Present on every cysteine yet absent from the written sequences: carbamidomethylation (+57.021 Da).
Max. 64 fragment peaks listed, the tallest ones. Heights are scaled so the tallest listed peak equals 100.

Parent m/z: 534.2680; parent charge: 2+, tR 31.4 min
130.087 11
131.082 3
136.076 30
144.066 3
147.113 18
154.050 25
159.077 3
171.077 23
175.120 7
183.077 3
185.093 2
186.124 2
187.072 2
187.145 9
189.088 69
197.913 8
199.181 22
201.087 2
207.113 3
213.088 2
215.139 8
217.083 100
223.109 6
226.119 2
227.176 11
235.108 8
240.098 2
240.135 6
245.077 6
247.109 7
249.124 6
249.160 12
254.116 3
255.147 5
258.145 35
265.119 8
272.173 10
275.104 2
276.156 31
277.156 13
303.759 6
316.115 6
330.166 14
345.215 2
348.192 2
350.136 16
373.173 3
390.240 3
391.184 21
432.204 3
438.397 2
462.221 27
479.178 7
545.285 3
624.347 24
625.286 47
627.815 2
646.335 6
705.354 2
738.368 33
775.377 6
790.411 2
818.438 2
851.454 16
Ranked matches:
1. SEIIYADEK	0.99
Formula: C47H74N10O18
Matched intensity: 73%
Backbone bonds with an ion: 7 of 8
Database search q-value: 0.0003
Protein's organism: Equus caballus
Order not fixed by the main ion series: S1-E2
What each peak is: b2 217.08, a2 189.09, y5 625.29, y2-H2O 258.15, y6 738.37, y2 276.16, imm Y 136.08, y4 462.22, int(II-CO) 199.18, y3 391.18, y1 147.11, y7 851.45, int(YAD) 350.14, b3 330.17, int(IY) 277.16, int(IY-CO) 249.16, y1-NH3 130.09, int(II) 227.18, int(YA) 235.11, int(YADE) 479.18, int(ADE) 316.12, int(DE) 245.08, int(YA-CO) 207.11, int(AD-CO) 159.08, int(IIY) 390.24, y3-H2O 373.17, int(IYA) 348.19, int(AD) 187.07

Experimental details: Origin (species): Equus caballus. The sample: material: dental pulp of cheek tooth; extract: guanidine hydrochloride extract. Digestion: trypsin. Measurements were performed with Q Exactive HF as the instrument.